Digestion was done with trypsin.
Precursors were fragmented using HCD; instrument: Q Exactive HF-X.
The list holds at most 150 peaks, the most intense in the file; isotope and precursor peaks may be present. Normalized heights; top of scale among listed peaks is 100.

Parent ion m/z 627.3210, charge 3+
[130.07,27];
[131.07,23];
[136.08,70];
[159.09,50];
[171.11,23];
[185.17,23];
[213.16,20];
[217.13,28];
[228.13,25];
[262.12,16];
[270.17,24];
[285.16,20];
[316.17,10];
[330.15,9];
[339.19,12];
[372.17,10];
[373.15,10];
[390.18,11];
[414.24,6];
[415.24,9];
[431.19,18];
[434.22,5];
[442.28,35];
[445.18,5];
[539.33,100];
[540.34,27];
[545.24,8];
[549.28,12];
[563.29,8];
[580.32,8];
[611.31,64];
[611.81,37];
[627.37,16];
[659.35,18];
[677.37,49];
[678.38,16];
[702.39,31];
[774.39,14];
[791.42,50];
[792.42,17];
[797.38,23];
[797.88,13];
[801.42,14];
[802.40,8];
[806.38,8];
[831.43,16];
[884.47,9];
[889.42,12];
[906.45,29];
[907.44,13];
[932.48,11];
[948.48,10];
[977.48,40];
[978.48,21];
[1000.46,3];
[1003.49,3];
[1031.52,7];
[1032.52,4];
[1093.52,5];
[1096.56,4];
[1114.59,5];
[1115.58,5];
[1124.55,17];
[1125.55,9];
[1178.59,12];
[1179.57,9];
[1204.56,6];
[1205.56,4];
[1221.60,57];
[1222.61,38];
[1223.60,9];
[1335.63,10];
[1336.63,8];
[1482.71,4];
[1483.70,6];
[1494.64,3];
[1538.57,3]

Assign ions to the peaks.
580.32 y4; 677.37 y5 +P; 339.19 y5^2; 791.42 y6 +N; 906.45 y7 +D; 977.48 y8 +A; 1124.55 y9 +F; 1221.60 y10 +P; 611.31 y10^2; 1335.63 y11 +N; 1482.71 y12 +F; 171.11 b2 +LG; 659.35 b6; 563.29 y4-NH3; 774.39 y6-NH3; 889.42 y7-NH3; 797.38 y13-NH3^2; 228.13 int VQ; 262.12 int FN; 285.16 int GVQ; 316.17 int PFA; 390.18 int QFN; 431.19 int PFAD; 545.24 int PFADN; 136.08 imm. Y; 611.81 y10^2 isotope; 678.38 y5 isotope; 792.42 y6 isotope; 797.88 y13-NH3^2 isotope; 907.44 y7 isotope; 978.48 y8 isotope; 1125.55 y9 isotope; 1222.61 y10 isotope; 1223.60 y10 2nd isotope; 1336.63 y11 isotope

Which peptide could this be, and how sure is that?
LGVQFNPFADNPNYRK [0.99]

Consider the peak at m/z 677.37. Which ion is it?
m/z 677.37 is y5: the last 5 residues (PNYRK), charge 1+.

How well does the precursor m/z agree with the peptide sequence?
Computed m/z 627.3198, giving +1.9 ppm error.